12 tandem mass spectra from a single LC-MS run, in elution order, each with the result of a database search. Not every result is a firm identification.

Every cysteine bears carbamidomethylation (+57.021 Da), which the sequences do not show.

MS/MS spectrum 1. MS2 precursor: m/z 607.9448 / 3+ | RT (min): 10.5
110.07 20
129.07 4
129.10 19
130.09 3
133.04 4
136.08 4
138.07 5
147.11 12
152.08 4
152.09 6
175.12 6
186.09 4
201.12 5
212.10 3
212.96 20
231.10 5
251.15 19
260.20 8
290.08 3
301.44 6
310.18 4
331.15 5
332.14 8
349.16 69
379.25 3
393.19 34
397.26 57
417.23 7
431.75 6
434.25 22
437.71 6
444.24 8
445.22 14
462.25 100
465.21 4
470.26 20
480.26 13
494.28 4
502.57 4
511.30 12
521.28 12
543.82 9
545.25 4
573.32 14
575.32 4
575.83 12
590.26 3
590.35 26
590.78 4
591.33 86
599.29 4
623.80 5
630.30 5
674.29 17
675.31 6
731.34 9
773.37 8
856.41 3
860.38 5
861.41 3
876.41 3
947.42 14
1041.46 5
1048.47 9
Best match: KAGGACEVTSETCPPEK selected as M+1
Assignment confidence: 90%
PTMs: only the fixed ones
Theoretical neutral mass: 1819.8080 Da
Protein's organism: Danio rerio
Matched peaks: 470.26: y4, 129.10: y1-H2O, 674.29: b7, 947.42: y8, 147.11: y1, 1048.47: y9, 731.34: y6, 773.37: b8, 437.71: b9^2, 630.30: y5, 860.38: y7, 465.21: y8-H2O^2, 133.04: imm C(cam), 545.25: b6, 856.41: b9-H2O, 130.09: y1-NH3

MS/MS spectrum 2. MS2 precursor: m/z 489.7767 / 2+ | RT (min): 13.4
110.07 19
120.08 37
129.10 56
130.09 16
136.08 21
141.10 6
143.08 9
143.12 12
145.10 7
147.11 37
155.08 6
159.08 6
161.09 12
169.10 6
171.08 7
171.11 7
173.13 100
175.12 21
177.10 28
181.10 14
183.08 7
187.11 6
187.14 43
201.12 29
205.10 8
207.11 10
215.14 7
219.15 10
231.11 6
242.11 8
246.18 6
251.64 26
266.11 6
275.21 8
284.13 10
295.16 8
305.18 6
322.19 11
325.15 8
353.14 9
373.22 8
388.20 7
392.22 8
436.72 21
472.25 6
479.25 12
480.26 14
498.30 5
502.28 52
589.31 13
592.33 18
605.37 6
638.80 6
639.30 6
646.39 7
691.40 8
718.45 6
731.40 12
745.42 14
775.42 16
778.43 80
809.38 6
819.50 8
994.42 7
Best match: TVSVLSSGTK
Assignment confidence: 99%
PTMs: none
Theoretical neutral mass: 977.5393 Da
Precursor mass error: -0.5 ppm
Protein's organism: Danio rerio
Matched peaks: 173.13: a2, 778.43: y8, 129.10: y1-H2O, 147.11: y1, 201.12: b2, 592.33: y6, 130.09: y1-NH3, 479.25: y5, 691.40: y7, 392.22: y4, 305.18: y3

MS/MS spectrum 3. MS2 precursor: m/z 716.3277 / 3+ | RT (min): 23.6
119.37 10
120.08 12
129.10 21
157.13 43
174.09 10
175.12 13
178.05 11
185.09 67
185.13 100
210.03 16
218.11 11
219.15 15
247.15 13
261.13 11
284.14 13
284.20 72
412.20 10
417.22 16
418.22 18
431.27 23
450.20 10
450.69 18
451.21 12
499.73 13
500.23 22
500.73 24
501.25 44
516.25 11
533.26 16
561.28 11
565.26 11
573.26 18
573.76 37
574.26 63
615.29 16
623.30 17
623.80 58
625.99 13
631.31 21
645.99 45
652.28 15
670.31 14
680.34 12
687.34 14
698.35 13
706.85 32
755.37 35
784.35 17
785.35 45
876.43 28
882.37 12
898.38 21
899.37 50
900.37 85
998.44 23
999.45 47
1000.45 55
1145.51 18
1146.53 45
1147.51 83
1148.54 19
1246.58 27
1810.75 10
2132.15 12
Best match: not identified

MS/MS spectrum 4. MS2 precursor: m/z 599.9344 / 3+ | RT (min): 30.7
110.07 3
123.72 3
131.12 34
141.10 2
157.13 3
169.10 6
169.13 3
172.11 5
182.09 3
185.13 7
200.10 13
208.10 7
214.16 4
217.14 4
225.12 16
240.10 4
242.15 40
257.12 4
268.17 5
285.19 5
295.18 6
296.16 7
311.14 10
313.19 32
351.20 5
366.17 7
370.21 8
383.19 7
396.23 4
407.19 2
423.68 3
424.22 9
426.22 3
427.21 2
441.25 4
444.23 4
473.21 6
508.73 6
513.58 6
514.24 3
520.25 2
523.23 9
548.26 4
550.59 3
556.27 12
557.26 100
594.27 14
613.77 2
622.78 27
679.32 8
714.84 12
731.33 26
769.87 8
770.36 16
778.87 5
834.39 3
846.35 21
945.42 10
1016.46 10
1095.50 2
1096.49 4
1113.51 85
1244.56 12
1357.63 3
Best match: not identified

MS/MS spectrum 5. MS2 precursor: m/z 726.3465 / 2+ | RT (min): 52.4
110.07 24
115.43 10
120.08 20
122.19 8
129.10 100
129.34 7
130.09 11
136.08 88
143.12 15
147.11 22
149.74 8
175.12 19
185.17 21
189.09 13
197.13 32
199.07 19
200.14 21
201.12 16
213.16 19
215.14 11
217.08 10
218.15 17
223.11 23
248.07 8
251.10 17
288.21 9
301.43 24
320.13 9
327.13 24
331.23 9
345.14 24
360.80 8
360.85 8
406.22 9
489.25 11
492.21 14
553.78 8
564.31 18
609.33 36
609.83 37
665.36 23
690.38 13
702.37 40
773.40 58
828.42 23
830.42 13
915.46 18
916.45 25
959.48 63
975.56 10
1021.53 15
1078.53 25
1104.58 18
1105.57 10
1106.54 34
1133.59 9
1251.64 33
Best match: DTQFWAGHYGIR selected as M+1
Assignment confidence: 99%
PTMs: none
Theoretical neutral mass: 1449.6789 Da
Matched peaks: 136.08: imm Y, 959.48: y8, 773.40: y7, 702.37: y6, 1106.54: y9, 110.07: imm H, 327.13: b3-H2O, 345.14: b3, 120.08: imm F, 175.12: y1, 199.07: b2-H2O, 492.21: b4, 189.09: a2, 217.08: b2, 288.21: y2, 553.78: y9^2

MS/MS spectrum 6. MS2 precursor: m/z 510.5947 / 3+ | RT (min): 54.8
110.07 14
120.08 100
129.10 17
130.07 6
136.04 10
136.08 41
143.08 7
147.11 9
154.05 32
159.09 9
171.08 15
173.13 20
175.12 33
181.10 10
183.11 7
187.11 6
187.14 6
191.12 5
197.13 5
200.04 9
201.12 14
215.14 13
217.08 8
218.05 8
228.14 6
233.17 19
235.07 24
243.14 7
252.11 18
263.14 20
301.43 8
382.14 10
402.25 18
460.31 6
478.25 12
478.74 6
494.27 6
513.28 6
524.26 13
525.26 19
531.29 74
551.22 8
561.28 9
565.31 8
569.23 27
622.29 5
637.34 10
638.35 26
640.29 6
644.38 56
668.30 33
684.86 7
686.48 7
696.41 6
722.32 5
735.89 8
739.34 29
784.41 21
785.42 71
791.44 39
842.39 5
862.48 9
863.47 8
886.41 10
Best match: NHTSEVAFIENLR
Assignment confidence: 99%
PTMs: none
Theoretical neutral mass: 1528.7634 Da
Precursor mass error: -0.7 ppm
Protein's organism: Danio rerio
Matched peaks: 120.08: imm F, 531.29: y4, 644.38: y5, 791.44: y6, 175.12: y1, 668.30: b6, 739.34: b7, 569.23: b5, 252.11: b2, 402.25: y3, 110.07: imm H, 215.14: internal IE-CO, 886.41: b8, 862.48: y7, 217.08: internal SE, 551.22: b5-H2O, 243.14: internal IE, 228.14: internal NL, 513.28: y4-H2O, 722.32: b7-NH3

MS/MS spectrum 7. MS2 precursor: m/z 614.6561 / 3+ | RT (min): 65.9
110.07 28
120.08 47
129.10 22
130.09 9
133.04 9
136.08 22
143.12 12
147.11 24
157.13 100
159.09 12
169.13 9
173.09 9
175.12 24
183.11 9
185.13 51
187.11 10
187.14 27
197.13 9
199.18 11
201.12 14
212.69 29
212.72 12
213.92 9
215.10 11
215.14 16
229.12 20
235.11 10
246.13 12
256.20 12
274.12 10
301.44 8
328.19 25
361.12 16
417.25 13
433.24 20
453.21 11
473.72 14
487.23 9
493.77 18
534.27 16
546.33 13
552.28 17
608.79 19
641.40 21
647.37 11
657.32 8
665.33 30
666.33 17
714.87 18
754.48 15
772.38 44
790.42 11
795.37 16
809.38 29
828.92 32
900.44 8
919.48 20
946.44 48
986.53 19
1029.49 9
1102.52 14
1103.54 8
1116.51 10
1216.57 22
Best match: AIIDVINGVHYNDIER selected as M+1
Assignment confidence: 99%
PTMs: none
Theoretical neutral mass: 1839.9479 Da
Protein's organism: Danio rerio
Matched peaks: 157.13: a2, 185.13: b2, 946.44: y7, 772.38: y13^2, 828.92: y14^2, 665.33: y11^2, 809.38: y6, 110.07: imm H, 328.19: internal IDV, 175.12: y1, 1216.57: y10, 136.08: imm Y, 229.12: internal ID, 608.79: y10^2, 714.87: y12^2, 201.12: internal ID-CO, 1102.52: y9, 473.72: y7^2, 417.25: y3, 215.10: internal DV, 187.11: internal DV-CO

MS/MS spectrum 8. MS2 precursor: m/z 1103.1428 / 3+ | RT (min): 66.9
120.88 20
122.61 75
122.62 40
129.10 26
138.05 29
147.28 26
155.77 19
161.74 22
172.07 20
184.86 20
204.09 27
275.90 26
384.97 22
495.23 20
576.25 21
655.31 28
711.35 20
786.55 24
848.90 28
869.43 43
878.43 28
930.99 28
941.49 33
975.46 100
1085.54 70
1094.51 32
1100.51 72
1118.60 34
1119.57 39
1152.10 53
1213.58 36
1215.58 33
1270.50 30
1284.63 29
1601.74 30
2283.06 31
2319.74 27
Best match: ACTN(deam)DLCNRQPEDEDTTALCATLTEYSR selected as M+2
Assignment confidence: 25%
Close rivals: ACTNDLCN(deam)RQPEDEDTTALCATLTEYSR selected as M+2 - 20%; ACTNDLCNRQPEDEDTTALCATLTEYSR selected as M+3 - 15%
Either deamidation, or the instrument picked a heavier isotope.
Matched peaks, taking the likeliest candidate: 1100.51: y9, 869.43: y7, 1213.58: y10, 1601.74: y14, 1284.63: y11, 655.31: y5

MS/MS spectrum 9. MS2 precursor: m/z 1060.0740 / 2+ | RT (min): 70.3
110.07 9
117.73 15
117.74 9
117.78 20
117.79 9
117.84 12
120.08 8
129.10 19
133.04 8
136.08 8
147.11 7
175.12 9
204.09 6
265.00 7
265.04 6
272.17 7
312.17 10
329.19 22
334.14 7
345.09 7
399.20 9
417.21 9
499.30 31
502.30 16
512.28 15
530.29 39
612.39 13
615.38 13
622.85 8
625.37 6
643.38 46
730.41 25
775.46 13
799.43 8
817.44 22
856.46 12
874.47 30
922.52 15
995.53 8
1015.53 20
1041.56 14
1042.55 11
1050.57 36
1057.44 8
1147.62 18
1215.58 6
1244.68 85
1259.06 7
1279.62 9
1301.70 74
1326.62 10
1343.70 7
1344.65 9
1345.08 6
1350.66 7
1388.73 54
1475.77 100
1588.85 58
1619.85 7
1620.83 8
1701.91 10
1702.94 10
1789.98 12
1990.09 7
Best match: KGGSSILSSGPPQFYIGLGPR selected as M+1
Assignment confidence: 99%
PTMs: none
Theoretical neutral mass: 2117.1269 Da
Protein's organism: Danio rerio
Matched peaks: 1475.77: y14, 1244.68: y11, 1301.70: y12, 1588.85: y15, 1388.73: y13, 643.38: b7, 530.29: b6, 1050.57: y9, 499.30: y5, 874.47: b10, 730.41: b8, 329.19: y3, 817.44: b9, 1147.62: y10, 502.30: a6, 512.28: b6-H2O, 922.52: y8, 615.38: a7, 612.39: y6, 856.46: b10-H2O, 312.17: b4-H2O, 417.21: b5, 399.20: b5-H2O, 175.12: y1, 120.08: imm F, 799.43: b9-H2O, 622.85: y11^2, 136.08: imm Y, 995.53: y20^2, 1343.70: b14, 272.17: y2, 1619.85: b16, 625.37: b7-H2O

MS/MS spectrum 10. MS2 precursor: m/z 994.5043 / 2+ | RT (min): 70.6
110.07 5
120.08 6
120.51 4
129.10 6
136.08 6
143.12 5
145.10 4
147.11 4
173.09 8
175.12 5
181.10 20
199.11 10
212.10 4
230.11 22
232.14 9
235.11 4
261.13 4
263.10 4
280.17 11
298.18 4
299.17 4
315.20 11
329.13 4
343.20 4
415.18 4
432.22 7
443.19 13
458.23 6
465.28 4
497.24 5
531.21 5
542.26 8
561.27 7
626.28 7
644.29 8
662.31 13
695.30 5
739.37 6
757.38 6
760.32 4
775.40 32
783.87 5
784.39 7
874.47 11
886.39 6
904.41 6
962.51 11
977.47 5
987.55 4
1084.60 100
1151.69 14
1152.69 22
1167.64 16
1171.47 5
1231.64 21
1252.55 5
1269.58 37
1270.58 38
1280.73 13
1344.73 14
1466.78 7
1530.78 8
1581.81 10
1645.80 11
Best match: TAGIN(deam)GELM(ox)PLVLTEAEGR
Assignment confidence: 99%
PTMs: deamidation on N5 and oxidation on M9
Theoretical neutral mass: 1986.9932 Da
Precursor mass error: +0.4 ppm
Protein's organism: Danio rerio
Matched peaks: 1084.60: y10, 775.40: y7, 230.11: b3, 1231.64: y11, 1167.64: y11-CH4SO, 1344.73: y12, 662.31: y6, 874.47: y8, 1645.80: y15, 315.20: a4, 962.51: p-CH4SO^2, 1581.81: y15-CH4SO, 232.14: y2, 644.29: b7, 173.09: b2, 1530.78: y14, 561.27: y5, 626.28: b7-H2O, 432.22: y4, 458.23: b5, 757.38: b8, 886.39: b9-H2O, 904.41: b9, 739.37: b8-H2O, 175.12: y1, 497.24: b6-H2O, 145.10: a2, 261.13: internal LM(ox), 343.20: b4, 212.10: b3-H2O, 415.18: internal IN(deam)GE, 987.55: y9

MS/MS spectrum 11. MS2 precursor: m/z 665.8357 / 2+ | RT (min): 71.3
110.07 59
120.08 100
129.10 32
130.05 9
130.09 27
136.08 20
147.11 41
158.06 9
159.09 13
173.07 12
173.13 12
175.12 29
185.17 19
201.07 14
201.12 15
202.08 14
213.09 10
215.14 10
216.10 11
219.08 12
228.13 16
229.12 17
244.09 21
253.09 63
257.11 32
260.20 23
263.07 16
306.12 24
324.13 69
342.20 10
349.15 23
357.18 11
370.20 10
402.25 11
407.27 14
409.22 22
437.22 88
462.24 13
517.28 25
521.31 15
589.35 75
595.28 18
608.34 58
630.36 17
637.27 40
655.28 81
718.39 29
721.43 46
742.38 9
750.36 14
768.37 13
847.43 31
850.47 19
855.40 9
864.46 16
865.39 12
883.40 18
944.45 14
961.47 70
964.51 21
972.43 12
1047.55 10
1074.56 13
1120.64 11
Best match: (fo)-VEINEEPFGIR
Assignment confidence: 85%
PTMs: formylation on the N-terminus
Theoretical neutral mass: 1329.6565 Da
Precursor mass error: +0.3 ppm
Protein's organism: Danio rerio
Matched peaks: 120.08: imm F, 589.35: y5, 961.47: y8, 257.11: b2, 847.43: y7, 718.39: y6, 175.12: y1, 229.12: a2, 944.45: y8-NH3, 1074.56: y9, 357.18: internal EIN, 342.20: a3, 370.20: b3

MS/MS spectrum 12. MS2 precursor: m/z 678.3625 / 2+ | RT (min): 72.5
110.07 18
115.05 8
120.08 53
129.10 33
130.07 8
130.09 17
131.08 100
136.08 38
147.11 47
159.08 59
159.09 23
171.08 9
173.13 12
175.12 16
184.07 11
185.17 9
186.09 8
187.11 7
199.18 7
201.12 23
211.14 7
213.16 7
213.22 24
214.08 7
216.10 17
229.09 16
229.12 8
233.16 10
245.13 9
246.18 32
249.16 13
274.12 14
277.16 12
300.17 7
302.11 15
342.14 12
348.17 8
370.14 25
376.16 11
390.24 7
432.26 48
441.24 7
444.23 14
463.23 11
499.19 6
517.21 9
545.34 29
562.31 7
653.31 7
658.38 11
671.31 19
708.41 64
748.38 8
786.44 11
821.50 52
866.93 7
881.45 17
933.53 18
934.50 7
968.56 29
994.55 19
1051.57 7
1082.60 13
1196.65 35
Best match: SAGGNFIYLWVK selected as M+1
Assignment confidence: 99%
PTMs: none
Theoretical neutral mass: 1353.7081 Da
Protein's organism: Danio rerio
Matched peaks: 131.08: a2, 708.41: y5, 159.08: b2, 120.08: imm F, 821.50: y6, 432.26: y3, 147.11: y1, 136.08: imm Y, 1196.65: y10, 129.10: y1-H2O, 246.18: y2, 968.56: y7, 545.34: y4, 370.14: b5-NH3, 159.09: imm W, 130.09: y1-NH3, 216.10: b3, 229.09: internal GGN, 249.16: internal IY-CO, 1082.60: y8, 277.16: internal IY, 463.23: internal YLW, 376.16: internal GGNF, 186.09: internal AGG, 115.05: internal GG, 562.31: internal YLWV, 390.24: internal IYL

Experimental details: The sample originates from Danio rerio. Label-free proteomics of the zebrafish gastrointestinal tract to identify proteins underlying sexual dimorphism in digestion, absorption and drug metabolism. Sample details: material: gastrointestinal tract. The proteins underwent trypsin digestion. Data were collected with HCD fragmentation on Q Exactive HF.